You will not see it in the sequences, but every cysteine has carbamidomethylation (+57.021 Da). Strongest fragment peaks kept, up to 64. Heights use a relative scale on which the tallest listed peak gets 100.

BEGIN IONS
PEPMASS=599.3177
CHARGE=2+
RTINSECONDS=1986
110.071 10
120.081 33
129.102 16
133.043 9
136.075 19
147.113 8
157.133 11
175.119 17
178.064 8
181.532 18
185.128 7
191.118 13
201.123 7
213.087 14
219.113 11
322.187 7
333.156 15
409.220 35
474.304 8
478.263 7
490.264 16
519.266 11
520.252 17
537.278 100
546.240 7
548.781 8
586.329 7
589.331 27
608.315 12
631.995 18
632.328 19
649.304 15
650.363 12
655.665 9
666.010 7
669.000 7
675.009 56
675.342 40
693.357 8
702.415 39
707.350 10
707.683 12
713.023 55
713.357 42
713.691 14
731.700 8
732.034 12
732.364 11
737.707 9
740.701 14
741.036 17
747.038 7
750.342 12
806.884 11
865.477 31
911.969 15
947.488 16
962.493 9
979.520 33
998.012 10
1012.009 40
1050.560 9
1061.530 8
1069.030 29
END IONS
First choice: FANYIDK[Lactyl]VR (confidence 0.70); alternatively anything else (confidence 0.30)
Precursor neutral mass: 1196.621 Da
Fragment assignments: 175.119 = y1; 474.304 = y3; 589.331 = y4; 702.415 = y5; 865.477 = y6; 979.520 = y7; 490.264 = y7²⁺; 1050.560 = y8; 219.113 = b2; 333.156 = b3; 962.493 = y7-NH3; 191.118 = a2; 120.081 = imm. F; 136.075 = imm. Y

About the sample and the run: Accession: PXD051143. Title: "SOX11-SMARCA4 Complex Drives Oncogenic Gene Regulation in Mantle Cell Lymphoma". Sample species: Homo sapiens. Recorded for this sample: strain: JVM2; material: nuclear protein extract; genotype: BioID2 only (control); treatment: doxycycline 0.1 ug/mL and biotin 50 uM; time: 24 h; extract: streptavidin pull-down of biotinylated proteins. Peptides were generated by digestion with trypsin. Acquired on Orbitrap Fusion Lumos with HCD.